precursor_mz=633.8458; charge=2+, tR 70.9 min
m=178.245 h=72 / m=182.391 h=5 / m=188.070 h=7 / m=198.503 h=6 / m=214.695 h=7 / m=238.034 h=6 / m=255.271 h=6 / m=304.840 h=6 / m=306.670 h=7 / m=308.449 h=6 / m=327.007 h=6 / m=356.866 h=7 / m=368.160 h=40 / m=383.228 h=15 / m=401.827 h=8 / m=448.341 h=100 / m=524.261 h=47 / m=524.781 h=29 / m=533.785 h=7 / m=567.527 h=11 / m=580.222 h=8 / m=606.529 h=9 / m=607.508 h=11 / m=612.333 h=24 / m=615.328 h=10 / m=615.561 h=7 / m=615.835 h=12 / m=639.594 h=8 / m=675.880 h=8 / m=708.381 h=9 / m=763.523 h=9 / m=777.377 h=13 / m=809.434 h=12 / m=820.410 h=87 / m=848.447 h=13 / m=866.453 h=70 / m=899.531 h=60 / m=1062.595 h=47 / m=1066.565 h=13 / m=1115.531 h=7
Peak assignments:
368.160 y2
524.261 y3
708.381 y5
809.434 y6
866.453 y7
1066.565 y9
533.785 y9²⁺
899.531 b9
1062.595 b10
848.447 y7-H2O
524.781 y9-H2O²⁺
383.228 b4-H2O
612.333 b7-H2O
Candidates, best first:
1) VTSIGTAIRYW (confidence 0.99)
Mods: none
Formula: C59H91N15O16
Precursor error: +0.2 ppm
Intensity explained: 46%
Bond coverage: 7 of 10
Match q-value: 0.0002
Protein match: E3 ubiquitin-protein ligase MARCHF6 (MARCHF6, O60337)
Taxon: Homo sapiens
Residues whose order the peaks leave open: V1-T2, S3-I4, A7-I8

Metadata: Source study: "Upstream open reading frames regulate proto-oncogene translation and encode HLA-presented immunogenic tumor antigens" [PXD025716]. Sample: Homo sapiens. Sample details: material: CD34-enriched hematopoietic progenitor cells from mobilized blood; clinical group: benign (no hematological malignancy); extract: HLA class I peptides (W6/32 immunoaffinity); method: nano-LC-MS/MS, Orbitrap Fusion Lumos, CID, positive. Note that the peptides were measured with no protease digestion. Frag. method: CID.